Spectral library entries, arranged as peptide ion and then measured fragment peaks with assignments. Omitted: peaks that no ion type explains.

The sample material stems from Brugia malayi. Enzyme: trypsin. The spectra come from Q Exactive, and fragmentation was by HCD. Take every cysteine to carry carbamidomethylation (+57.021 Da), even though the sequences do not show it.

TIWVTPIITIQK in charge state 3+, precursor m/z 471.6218
[
101.0709, int 222 imm(Q)
129.1022, int 54 y1-H2O
130.0860, int 65 y1-NH3
147.1122, int 34 y1
159.0912, int 488 imm(W)
183.1485, int 219 internal PI-CO
187.1436, int 1000 a2
211.1434, int 56 internal PI
215.1388, int 271 b2
242.1488, int 55 internal IQ
257.1599, int 161 y2-H2O
258.1440, int 281 y2-NH3
258.1592, int 270 internal WV-CO
275.1697, int 40 y2
286.1534, int 145 internal WV
369.1916, int 37 internal WVT-H2O
387.2016, int 40 internal WVT
388.2534, int 145 y3
401.2172, int 116 b3
406.7647, int 51 y7++
489.3019, int 145 y4
583.3194, int 42 b5-H2O
601.3302, int 41 b5
602.3853, int 279 y5
812.5215, int 110 y7
]
Match probability: 99%

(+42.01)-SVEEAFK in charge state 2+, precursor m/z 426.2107
[
101.1074, int 12 imm(K)
102.0549, int 237 a1
120.0805, int 603 imm(F)
129.1019, int 409 y1-H2O
130.0495, int 162 b1
130.0859, int 320 y1-NH3
147.1122, int 495 y1
173.0915, int 39 internal EA-CO
183.0757, int 23 internal EA-H2O
191.1170, int 129 internal AF-CO
201.0861, int 93 internal EA
201.1226, int 277 a2
211.1069, int 378 b2-H2O
219.1118, int 14 internal AF
229.1172, int 330 b2
231.0969, int 99 internal EE-CO
241.0807, int 114 internal EE-H2O
259.0916, int 206 internal EE
276.1698, int 61 y2-H2O
277.1530, int 16 y2-NH3
294.1799, int 394 y2
312.1167, int 144 internal EEA-H2O
330.1280, int 187 internal EEA
340.1487, int 40 b3-H2O
352.6834, int 49 y6-H2O++
358.1588, int 101 b3
361.6880, int 287 y6++
365.2169, int 270 y3
417.2035, int 38 p-H2O++
429.1961, int 17 internal VEEA
476.2493, int 103 y4-H2O
487.2014, int 37 b4
494.2590, int 420 y4
605.2901, int 230 y5-H2O
623.3008, int 1000 y5
722.3690, int 260 y6
]
Match probability: 99%

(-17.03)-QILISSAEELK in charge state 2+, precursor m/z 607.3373
[
102.0548, int 37 imm(E)
129.1020, int 115 y1-H2O
130.0859, int 104 y1-NH3
147.1123, int 157 y1
159.0763, int 36 internal SA
173.0919, int 42 internal AE-CO
173.1280, int 41 internal IS-CO
183.0766, int 25 internal AE-H2O
183.1133, int 28 internal IS-H2O
197.1280, int 139 a2
201.0863, int 106 internal AE
201.1231, int 38 internal IS
225.1228, int 27 b2
242.1860, int 26 y2-H2O
259.0911, int 107 internal EE
260.1960, int 101 y2
312.1198, int 27 internal AEE-H2O
330.1291, int 53 internal AEE
338.2065, int 234 b3
371.2280, int 94 y3-H2O
375.1502, int 33 internal SSAE
389.2361, int 24 y3
518.2805, int 93 y4
589.3170, int 49 y5
676.3470, int 150 y6
763.3807, int 1000 y7
876.4639, int 139 y8
]
Match probability: 99%